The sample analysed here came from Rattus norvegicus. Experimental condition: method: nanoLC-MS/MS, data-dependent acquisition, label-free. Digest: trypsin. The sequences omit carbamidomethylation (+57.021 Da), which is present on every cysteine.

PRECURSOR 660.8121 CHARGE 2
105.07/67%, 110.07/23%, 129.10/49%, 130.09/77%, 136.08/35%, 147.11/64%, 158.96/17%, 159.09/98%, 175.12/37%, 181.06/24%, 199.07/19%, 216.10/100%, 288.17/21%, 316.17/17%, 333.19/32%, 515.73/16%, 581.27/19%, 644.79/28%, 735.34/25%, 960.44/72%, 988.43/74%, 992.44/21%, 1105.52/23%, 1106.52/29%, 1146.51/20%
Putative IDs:
1. SQLQEGPPEWK and a sodium ion in place of a proton (+21.982 Da), position not fixed by the fragments (strong)
What each peak is: {"129.10": "y1-H2O", "130.09": "y1-NH3", "147.11": "y1", "159.09": "imm. W", "199.07": "b2-NH3", "216.10": "b2", "316.17": "y2-NH3", "333.19": "y2", "581.27": "y4", "735.34": "y6", "960.44": "a9", "988.43": "b9", "992.44": "y8", "1105.52": "y9", "1106.52": "y9 iso1"}